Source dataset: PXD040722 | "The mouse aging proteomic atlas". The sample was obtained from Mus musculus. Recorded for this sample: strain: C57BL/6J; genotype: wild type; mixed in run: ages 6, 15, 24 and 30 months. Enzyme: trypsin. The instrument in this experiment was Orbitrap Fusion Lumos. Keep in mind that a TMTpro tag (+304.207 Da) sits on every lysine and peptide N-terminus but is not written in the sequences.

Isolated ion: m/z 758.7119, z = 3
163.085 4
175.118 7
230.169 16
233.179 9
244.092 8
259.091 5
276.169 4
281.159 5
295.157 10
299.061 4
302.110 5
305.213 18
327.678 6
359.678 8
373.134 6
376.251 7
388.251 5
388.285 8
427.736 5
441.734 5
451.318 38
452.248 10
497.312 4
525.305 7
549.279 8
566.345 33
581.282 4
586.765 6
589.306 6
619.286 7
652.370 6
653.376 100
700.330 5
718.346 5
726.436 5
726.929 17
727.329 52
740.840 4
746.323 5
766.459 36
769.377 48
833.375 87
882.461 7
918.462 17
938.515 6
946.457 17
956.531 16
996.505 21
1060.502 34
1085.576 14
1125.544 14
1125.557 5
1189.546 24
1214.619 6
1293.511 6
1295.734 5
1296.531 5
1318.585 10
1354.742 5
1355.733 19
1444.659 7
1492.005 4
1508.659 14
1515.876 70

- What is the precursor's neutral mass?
  2273.114 Da; that is (m/z − 1.00728) times 3.

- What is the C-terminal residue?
  Lysine, i.e. K.

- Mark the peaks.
    451.318 y1+ +K
  566.345 y2+ +D
  653.376 y3+ +S
  766.459 y4+ +I
  956.531 y5+ +W(kyn)
  1085.576 y6+ +E
  1214.619 y7+ +E
  452.248 b1+ +M(ox)
  589.306 b2+ +H
  295.157 b2++
  718.346 b3+ +E
  359.678 b3++
  833.375 b4+ +D
  946.457 b5+ +I
  1060.502 b6+ +N
  1189.546 b7+ +E
  1318.585 b8+ +E
  1508.659 b9+ +W(kyn)
  938.515 y5-H2O+
  525.305 b2-CH4SO+
  769.377 b4-CH4SO+
  882.461 b5-CH4SO+
  996.505 b6-CH4SO+
  1125.544 b7-CH4SO+
  586.765 b7-NH3++
  1444.659 b9-CH4SO+
  746.323 b9-NH3++
  918.462 a5+
  244.092 NE internal
  259.091 EE internal
  373.134 NEE internal
  305.213 tag ion

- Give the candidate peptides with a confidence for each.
  M(ox)HEDINEEW(kyn)ISDK
P(correct): 90%